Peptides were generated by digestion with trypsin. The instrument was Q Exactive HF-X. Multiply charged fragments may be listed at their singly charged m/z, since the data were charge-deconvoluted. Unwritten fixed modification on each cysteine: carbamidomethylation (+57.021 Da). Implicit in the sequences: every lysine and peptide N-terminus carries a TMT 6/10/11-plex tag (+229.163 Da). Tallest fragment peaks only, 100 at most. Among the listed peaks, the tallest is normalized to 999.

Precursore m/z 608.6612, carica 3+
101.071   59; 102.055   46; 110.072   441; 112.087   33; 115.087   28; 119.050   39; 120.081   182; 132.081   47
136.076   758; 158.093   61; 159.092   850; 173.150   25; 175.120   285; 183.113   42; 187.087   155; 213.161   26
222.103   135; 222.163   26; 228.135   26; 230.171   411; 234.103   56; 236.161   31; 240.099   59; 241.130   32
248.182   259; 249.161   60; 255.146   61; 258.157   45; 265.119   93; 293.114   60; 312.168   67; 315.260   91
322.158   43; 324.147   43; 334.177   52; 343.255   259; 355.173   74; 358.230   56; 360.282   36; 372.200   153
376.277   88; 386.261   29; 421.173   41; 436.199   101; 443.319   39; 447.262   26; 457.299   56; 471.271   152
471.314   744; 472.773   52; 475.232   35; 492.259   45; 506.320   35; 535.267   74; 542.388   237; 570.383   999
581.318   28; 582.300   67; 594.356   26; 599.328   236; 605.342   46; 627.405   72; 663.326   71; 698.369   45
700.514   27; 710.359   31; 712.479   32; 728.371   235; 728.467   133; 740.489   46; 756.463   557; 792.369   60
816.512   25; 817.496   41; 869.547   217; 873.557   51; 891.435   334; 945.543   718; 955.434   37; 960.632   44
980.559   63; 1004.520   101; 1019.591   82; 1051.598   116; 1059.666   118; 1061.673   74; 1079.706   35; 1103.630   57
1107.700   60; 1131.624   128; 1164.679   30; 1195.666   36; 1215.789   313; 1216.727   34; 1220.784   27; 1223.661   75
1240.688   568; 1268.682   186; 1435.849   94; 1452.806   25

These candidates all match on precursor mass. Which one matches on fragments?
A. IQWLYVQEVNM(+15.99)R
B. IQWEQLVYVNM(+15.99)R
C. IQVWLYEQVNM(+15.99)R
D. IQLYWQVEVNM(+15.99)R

C
Tally of matched b and y ions: 8 for A, 6 for B, 12 for C and 7 for D.

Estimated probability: 0.99
Assigned peaks: immonium Q 101.07, immonium E 102.06, immonium R-NH3 112.09, immonium Y 136.08, y1-NH3 158.09, immonium W 159.09, y1 175.12, QV internal 228.14, tag ion 230.17, y2-CH4SO 258.16, YE-CO internal 265.12, YE internal 293.11, a1 315.26, y2 322.16, b1 343.26, y3-CH4SO 372.20, YEQ internal 421.17, y3 436.20, a2 443.32, y4-CH4SO 471.27, b2 471.31, y4 535.27, a3 542.39, b3 570.38, y5-CH4SO 599.33, y5 663.33, y6-CH4SO 728.37, a4 728.47, b4 756.46, y6 792.37, b5 869.55, y7-CH4SO 891.44, y7 955.43, y8-CH4SO 1004.52